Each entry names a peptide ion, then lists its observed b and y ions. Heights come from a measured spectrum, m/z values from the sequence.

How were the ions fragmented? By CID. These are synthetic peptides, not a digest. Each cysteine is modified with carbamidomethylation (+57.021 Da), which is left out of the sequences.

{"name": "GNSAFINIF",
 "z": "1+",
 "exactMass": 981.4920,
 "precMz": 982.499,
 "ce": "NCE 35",
 "ions": [[477.209,2,"b_5"],[506.297,4,"y_4"],[590.293,13,"b_6"],[653.366,6,"y_5"],[704.336,12,"b_7"],[811.435,4,"y_7"],[817.420,100,"b_8"]]}

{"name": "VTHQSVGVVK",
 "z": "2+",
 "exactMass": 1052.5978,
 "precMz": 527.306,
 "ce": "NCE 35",
 "ions": [[246.181,3,"y_2"],[338.182,5,"b_3"],[355.185,2,"b_7 2+"],[402.271,4,"y_4"],[427.248,100,"y_8 2+"],[454.253,2,"b_9 2+"],[466.241,4,"b_4"],[477.772,16,"y_9 2+"],[501.340,6,"y_5"],[553.273,1,"b_5"],[588.372,12,"y_6"],[652.341,2,"b_6"],[709.363,2,"b_7"],[716.430,15,"y_7"],[808.431,6,"b_8"],[853.489,7,"y_8"],[907.500,5,"b_9"]]}

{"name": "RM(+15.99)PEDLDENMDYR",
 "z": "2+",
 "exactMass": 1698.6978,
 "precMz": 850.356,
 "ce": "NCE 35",
 "ions": [[304.144,2,"b_2"],[338.182,100,"y_2"],[453.209,1,"y_3"],[501.713,1,"b_8 2+"],[530.239,2,"b_4"],[558.735,1,"b_9 2+"],[624.255,1,"b_10 2+"],[645.266,15,"b_5"],[650.262,4,"y_10 2+"],[681.769,1,"b_11 2+"],[698.293,10,"y_5"],[698.788,5,"y_11 2+"],[758.350,3,"b_6"],[763.300,4,"b_12 2+"],[772.306,4,"y_12 2+"],[827.335,40,"y_6"],[873.377,12,"b_7"],[942.362,1,"y_7"],[1002.420,3,"b_8"],[1055.446,30,"y_8"],[1116.463,1,"b_9"],[1170.473,3,"y_9"],[1247.503,2,"b_10"],[1299.516,38,"y_10"],[1362.530,80,"b_11"],[1396.568,7,"y_11"],[1525.593,8,"b_12"],[1543.604,3,"y_12"]]}

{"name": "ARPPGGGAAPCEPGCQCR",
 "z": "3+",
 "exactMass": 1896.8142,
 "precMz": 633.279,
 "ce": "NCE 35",
 "ions": [[228.146,1,"b_2"],[332.680,2,"b_8 2+"],[335.150,2,"y_2"],[368.198,18,"b_9 2+"],[389.160,29,"y_6 2+"],[416.725,3,"b_10 2+"],[453.681,2,"y_7 2+"],[463.208,2,"y_3"],[496.740,7,"b_11 2+"],[561.261,47,"b_12 2+"],[582.223,100,"y_9 2+"],[593.315,2,"b_7"],[609.788,3,"b_13 2+"],[617.742,11,"y_10 2+"],[623.239,2,"y_4"],[664.353,6,"b_8"],[680.260,3,"y_5"],[681.771,1,"y_12 2+"],[718.314,4,"b_15 2+"],[735.390,53,"b_9"],[777.313,35,"y_6"],[782.343,4,"b_16 2+"],[835.845,8,"y_16 2+"],[862.359,2,"b_17 2+"],[906.356,4,"y_7"],[992.473,2,"b_11"],[1066.386,2,"y_8"],[1121.516,9,"b_12"],[1163.439,10,"y_9"]]}